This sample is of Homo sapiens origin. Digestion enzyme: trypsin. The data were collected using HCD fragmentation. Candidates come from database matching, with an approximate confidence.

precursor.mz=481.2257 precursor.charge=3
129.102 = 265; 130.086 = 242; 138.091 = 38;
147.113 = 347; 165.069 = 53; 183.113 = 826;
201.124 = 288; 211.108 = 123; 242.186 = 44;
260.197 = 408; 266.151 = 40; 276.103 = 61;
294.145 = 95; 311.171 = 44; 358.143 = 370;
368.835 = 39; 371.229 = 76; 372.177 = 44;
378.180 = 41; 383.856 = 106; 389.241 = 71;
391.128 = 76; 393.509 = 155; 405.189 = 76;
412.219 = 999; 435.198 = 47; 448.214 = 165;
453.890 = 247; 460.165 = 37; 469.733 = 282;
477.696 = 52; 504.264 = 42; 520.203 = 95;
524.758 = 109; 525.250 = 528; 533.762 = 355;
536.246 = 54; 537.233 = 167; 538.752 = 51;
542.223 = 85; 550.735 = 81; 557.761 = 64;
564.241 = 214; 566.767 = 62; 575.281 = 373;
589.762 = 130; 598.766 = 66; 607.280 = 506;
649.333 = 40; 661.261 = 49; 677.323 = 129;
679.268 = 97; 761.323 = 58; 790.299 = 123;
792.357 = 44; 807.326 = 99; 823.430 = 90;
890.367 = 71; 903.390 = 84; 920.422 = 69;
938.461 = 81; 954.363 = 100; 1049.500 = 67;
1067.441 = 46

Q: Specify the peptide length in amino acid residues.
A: Its length is 11 residues.

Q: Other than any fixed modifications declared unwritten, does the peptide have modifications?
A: Yes. Reportable: oxidation on M3.

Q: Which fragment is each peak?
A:
ion	m/z
y1	147.113
y2	260.197
y3	389.241
y4	504.264
y6	823.430
y6²⁺	412.219
y7	938.461
y7²⁺	469.733
y8²⁺	533.762
y9²⁺	607.280
y9³⁺	405.189
y1-H2O	129.102
y1-NH3	130.086
y2-H2O	242.186
y3-H2O	371.229
y8-H2O²⁺	524.758
y8-NH3²⁺	525.250
y9-CH4SO²⁺	575.281
y9-NH3²⁺	598.766
b2-H2O	211.108
b3-H2O	358.143
a2	201.124
internal M[Oxidation]Q	276.103
internal M[Oxidation]QD	391.128
internal DYR	435.198
internal YRDE	564.241

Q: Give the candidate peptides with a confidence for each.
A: EVM[Oxidation]QDYRDELK (99%)